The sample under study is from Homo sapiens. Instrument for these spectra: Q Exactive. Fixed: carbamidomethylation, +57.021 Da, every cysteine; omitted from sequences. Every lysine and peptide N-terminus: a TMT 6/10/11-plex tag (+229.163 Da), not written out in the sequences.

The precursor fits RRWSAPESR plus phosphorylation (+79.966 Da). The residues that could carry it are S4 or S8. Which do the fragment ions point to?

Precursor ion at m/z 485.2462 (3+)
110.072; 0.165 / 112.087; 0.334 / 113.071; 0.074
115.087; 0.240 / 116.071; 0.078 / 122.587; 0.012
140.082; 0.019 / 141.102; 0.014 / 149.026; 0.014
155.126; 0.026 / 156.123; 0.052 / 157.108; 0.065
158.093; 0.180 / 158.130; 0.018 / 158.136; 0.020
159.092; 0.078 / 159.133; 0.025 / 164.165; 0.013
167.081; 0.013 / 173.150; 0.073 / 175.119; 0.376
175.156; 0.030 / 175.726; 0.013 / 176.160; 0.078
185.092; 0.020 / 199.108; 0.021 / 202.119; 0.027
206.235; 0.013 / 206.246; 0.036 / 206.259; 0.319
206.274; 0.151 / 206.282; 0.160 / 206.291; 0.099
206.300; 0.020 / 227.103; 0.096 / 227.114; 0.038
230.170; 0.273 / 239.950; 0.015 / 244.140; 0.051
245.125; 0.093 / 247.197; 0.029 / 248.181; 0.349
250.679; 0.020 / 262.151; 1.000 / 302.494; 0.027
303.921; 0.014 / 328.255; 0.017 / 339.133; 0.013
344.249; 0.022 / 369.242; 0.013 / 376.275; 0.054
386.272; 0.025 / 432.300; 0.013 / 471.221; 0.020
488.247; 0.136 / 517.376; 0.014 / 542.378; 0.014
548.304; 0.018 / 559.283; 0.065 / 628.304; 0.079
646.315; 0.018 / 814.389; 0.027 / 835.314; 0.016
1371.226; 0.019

S4 fits y2+ at 262.151, y4+ at 488.247 and y5+ at 559.283; the alternative, S8, fails to. The modification resides on S4; written in full, RRWS[+79.9663]APESR.

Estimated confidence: confident
Annotation: y2+ = 262.151; y1+ = 175.119; immonium R-NH3 = 112.087; intact tag = 230.170; y1-NH3+ = 158.093; y4+ = 488.247; y2-NH3+ = 245.125; y6-H3PO4+ = 628.304; immonium W = 159.092; y5+ = 559.283; y1-H2O+ = 157.108; y2-H2O+ = 244.140; y7-H3PO4+ = 814.389; b1+ = 386.272; y4-NH3+ = 471.221; b2+ = 542.378